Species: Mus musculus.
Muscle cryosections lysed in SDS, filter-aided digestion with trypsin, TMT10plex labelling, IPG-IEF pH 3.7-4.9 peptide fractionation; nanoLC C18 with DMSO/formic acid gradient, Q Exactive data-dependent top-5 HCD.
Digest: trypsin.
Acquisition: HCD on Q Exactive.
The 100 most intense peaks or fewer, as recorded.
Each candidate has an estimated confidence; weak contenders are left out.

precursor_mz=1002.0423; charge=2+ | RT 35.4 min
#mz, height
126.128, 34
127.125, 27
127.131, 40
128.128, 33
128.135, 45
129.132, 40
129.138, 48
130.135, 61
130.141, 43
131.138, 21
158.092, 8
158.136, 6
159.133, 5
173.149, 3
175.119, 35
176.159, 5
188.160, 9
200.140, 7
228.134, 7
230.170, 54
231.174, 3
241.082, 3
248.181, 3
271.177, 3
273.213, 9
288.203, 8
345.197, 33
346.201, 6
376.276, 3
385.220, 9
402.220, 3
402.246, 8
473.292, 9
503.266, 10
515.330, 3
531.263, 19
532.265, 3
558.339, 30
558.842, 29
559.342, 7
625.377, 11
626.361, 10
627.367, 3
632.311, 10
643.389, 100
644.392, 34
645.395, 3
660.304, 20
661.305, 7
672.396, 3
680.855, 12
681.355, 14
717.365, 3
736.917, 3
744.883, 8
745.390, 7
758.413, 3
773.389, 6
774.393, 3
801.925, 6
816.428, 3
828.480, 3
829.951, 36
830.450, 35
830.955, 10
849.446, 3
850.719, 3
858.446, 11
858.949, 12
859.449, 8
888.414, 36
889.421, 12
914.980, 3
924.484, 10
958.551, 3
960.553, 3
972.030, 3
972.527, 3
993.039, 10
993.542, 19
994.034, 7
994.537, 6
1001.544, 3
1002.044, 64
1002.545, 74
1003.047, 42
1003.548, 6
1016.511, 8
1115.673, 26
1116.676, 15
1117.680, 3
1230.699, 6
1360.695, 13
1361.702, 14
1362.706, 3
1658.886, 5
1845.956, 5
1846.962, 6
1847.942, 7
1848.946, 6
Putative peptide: [TMT6plex]-DGEEIDK[TMT6plex]N[Deamidated]QINIR (prob. 99%)
Chemical formula: C79[13C]8H145N21[15N]2O30 | Calculated monoisotopic mass: 2002.0737 Da | Precursor mass error: -1.8 ppm | Matched intensity: 91% | Cleavages seen: 12 of 12 | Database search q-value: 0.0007 | Protein match: Myosin-binding protein C, slow-type (Mybpc1, A0A571BEN1) | Protein positions: 845-857 | Stretches of unproven order: none
Interpreted peaks: 175.12: y1, 288.20: y2, 402.25: y3, 515.33: y4, 643.39: y5, 758.41: y6, 1115.67: y7, 558.34: y7 2+, 1230.70: y8, 672.40: y9 2+, 736.92: y10 2+, 1658.89: y12, 829.95: y12 2+, 345.20: b1, 402.22: b2, 531.26: b3, 660.30: b4, 773.39: b5, 888.41: b6, 1360.70: b8, 680.86: b8 2+, 744.88: b9 2+, 858.45: b11 2+, 914.98: b12 2+, 158.09: y1-NH3, 271.18: y2-NH3, 385.22: y3-NH3, 626.36: y5-NH3, 849.45: b11-H2O 2+, 503.27: a3, 632.31: a4, 745.39: a5, 993.04: precursor-H2O 2+, 1002.04: precursor 2+, 200.14: int. IN-CO, 228.13: int. IN, 473.29: int. DK[TMT6plex], 230.17: whole tag, 126.13: tag reporter, 127.13: tag reporter, 127.13: tag reporter, 128.13: tag reporter, 128.14: tag reporter, 129.13: tag reporter, 129.14: tag reporter, 130.14: tag reporter, 130.14: tag reporter, 131.14: tag reporter, 231.17: whole tag isotope, 346.20: b1 isotope, 532.27: b3 isotope, 558.84: y7 2+ isotope, 559.34: y7 2+ 2nd isotope, 627.37: y5-NH3 isotope, 644.39: y5 isotope, 645.40: y5 2nd isotope, 661.31: b4 isotope, 681.36: b8 2+ isotope, 774.39: b5 isotope, 830.45: y12 2+ isotope, 830.96: y12 2+ 2nd isotope, 858.95: b11 2+ isotope, 859.45: b11 2+ 2nd isotope, 889.42: b6 isotope, 993.54: precursor-H2O 2+ isotope, 1002.55: precursor 2+ isotope, 1003.05: precursor 2+ 2nd isotope, 1003.55: precursor 2+ 3rd isotope, 1116.68: y7 isotope, 1117.68: y7 2nd isotope, 1361.70: b8 isotope, 1362.71: b8 2nd isotope